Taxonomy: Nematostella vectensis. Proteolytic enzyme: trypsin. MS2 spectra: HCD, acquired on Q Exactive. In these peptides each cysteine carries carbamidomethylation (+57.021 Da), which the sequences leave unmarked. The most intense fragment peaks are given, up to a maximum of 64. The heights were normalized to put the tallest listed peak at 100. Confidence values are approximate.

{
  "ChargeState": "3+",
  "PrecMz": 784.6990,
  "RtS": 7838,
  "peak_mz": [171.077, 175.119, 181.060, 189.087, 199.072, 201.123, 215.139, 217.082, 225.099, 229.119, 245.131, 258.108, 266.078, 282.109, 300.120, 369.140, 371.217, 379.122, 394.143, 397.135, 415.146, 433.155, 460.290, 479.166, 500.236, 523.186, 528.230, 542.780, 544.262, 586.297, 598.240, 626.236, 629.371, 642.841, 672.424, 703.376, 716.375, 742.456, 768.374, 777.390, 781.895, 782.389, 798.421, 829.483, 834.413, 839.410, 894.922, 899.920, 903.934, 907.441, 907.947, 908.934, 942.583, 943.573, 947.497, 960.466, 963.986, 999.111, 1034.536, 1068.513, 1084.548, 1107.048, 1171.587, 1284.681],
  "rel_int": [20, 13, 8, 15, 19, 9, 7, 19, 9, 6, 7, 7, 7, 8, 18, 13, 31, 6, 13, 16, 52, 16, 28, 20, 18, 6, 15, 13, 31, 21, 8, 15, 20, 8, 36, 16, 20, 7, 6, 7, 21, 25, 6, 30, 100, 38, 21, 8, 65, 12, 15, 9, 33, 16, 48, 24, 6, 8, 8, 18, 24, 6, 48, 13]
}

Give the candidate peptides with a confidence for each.
ESTDIEDMFISHIGAMDTLAR - 99%

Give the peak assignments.
  175.119 y1
  189.087 a2
  199.072 b2-H2O
  201.123 internal-IS
  215.139 internal-TL
  217.082 b2
  225.099 internal-SH
  229.119 internal-DI
  300.120 b3-H2O
  394.143 internal-DMF
  415.146 b4-H2O
  433.155 b4
  460.290 y4
  523.186 internal-EDMF
  528.230 b5-H2O
  542.780 y10^2
  586.297 y11^2
  642.841 y12^2
  716.375 y13^2
  777.390 y7
  781.895 y14^2
  834.413 y8
  839.410 y15^2
  894.922 y16-H2O^2
  903.934 y16^2
  947.497 y9
  960.466 y17^2
  1068.513 y19^2
  1084.548 y10
  1171.587 y11
  1284.681 y12

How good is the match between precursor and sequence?
Compared with the calculated m/z (784.6997), the error amounts to -0.9 ppm.